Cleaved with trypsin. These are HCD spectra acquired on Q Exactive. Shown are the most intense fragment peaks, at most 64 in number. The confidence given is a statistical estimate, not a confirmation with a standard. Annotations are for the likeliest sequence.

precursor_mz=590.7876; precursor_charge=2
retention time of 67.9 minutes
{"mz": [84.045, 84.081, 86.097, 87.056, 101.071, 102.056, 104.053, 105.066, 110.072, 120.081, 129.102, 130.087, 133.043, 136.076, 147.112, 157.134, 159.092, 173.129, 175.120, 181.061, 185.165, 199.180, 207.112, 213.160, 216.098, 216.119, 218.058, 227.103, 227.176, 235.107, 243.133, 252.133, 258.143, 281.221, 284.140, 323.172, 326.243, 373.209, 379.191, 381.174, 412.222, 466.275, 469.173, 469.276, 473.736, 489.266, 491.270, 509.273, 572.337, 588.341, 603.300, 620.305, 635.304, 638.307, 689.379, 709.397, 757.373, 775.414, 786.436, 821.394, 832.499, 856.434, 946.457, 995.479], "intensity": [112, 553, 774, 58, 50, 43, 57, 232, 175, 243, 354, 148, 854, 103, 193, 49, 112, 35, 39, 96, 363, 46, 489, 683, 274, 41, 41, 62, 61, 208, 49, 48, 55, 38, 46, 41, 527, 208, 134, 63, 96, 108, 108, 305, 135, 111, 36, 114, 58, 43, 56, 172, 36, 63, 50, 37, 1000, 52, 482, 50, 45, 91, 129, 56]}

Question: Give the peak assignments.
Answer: 147.112 (y1); 489.266 (y4); 588.341 (y5); 689.379 (y6); 786.436 (y7); 946.457 (y8); 473.736 (y8++); 235.107 (b2); 129.102 (y1-H2O); 130.087 (y1-NH3); 207.112 (a2); 84.081 (imm K-NH3); 86.097 (imm L/I); 87.056 (imm N); 120.081 (imm F); 133.043 (imm C(cam))

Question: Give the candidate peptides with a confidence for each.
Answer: SFC[Carbamidomethyl]PTVNLDK
ID confidence: very strong, 99%

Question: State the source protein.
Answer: Large ribosomal subunit protein uL15 (Rpl27a, P14115), residues 68 to 77.

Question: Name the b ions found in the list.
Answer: b2.

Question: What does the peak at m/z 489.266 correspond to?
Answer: The ion y4 gives the peak at m/z 489.266; it corresponds to the last 4 residues (NLDK), charge 1+.